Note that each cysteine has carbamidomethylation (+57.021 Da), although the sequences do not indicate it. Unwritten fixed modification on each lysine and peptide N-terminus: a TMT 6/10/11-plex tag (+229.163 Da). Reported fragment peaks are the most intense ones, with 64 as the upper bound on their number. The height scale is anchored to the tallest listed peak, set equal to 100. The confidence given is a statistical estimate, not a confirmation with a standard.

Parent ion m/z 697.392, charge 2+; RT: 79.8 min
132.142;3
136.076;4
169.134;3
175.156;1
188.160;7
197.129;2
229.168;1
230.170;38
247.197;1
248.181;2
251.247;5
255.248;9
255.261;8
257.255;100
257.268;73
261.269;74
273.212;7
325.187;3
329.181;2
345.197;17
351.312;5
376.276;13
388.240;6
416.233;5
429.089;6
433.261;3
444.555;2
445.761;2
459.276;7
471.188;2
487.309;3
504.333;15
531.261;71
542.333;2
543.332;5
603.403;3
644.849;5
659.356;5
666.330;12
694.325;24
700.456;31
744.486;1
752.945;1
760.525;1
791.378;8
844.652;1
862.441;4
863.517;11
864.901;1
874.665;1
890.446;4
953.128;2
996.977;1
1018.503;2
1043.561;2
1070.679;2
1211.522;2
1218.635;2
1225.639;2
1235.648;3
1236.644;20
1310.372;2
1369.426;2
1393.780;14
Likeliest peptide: DADYPVQK (prob. 99%)
Molecular formula: C57[13C]8H102N12[15N]2O19 | Theoretical neutral mass: 1392.7655 Da | Intensity explained: 42% | Bonds covered: 7 of 7 | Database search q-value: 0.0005 | Neutral mass: 1392.769 Da | Stretches of unproven order: none
Interpreted peaks: {"376.276": "y1", "504.333": "y2", "603.403": "y3", "700.456": "y4", "863.517": "y5", "345.197": "b1", "416.233": "b2", "531.261": "b3", "694.325": "b4", "791.378": "b5", "890.446": "b6", "1018.503": "b7", "487.309": "y2-NH3", "388.240": "a2", "666.330": "a4", "1393.780": "p", "325.187": "internal PVQ", "136.076": "imm Y", "230.170": "cleaved tag"}

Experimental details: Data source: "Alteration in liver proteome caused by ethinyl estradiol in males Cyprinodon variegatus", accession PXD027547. This sample is of Cyprinodon variegatus origin. Recorded for this sample: run type: fraction series; material: liver; sex: male; TMT mix: 5 ethinyl estradiol 100 ng/L pools and 5 solvent control (DMSO) pools; time: 7 days exposure. Proteolytic enzyme: trypsin. MS instrument: LTQ Orbitrap Elite.